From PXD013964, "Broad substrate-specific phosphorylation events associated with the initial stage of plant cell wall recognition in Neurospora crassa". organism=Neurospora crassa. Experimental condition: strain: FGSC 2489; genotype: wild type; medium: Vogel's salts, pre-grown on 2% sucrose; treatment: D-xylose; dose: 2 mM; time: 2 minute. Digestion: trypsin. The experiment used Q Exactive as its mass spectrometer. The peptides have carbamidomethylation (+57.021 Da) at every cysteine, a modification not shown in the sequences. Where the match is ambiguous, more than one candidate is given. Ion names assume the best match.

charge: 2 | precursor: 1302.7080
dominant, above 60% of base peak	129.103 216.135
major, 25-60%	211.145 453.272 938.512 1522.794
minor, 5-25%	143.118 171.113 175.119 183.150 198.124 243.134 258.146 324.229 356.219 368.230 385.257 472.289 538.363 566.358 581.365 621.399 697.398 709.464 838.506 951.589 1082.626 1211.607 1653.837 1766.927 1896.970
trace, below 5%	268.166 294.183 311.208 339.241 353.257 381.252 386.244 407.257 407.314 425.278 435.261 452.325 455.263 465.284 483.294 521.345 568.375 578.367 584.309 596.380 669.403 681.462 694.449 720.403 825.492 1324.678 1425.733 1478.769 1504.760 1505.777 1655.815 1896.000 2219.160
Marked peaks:
175.119: y1 +R
385.257: y3 +PI
472.289: y4 +S
720.403: y6 +TF
938.512: y8 +AF
1211.607: y11 +GTD
1324.678: y12 +L
1425.733: y13 +T
1522.794: y14 +P
1653.837: y15 +M
1766.927: y16 +L
2219.160: y20
171.113: b2 +GL
258.146: b3 +S
386.244: b4 +K
483.294: b5 +P
596.380: b6 +L
709.464: b7 +L
838.506: b8 +E
951.589: b9 +L
1082.626: b10 +M
455.263: y4-NH3
1505.777: y14-NH3
368.230: b4-H2O
465.284: b5-H2O
578.367: b6-H2O
143.118: a2
324.229: PLL internal
339.241: KPL internal
356.219: LLE internal
452.325: KPLL internal
453.272: PLLE internal
566.358: PLLEL internal
697.398: PLLELM internal
Peptide: GLSKPLLELMPTLGTDAFTFSPIR [very strong]
Modified residues: none
Elemental formula: C120H194N28O34S
Share of listed intensity explained: 49%
Source protein: Thiamine thiazole synthase (NCU06110, Q1K6I4)
Position in protein: 35-58
Observed mass: 2603.401 Da
Order not fixed by the main ion series: G1-L2, G14-D16, A17-F18, T19-F20, P22-I23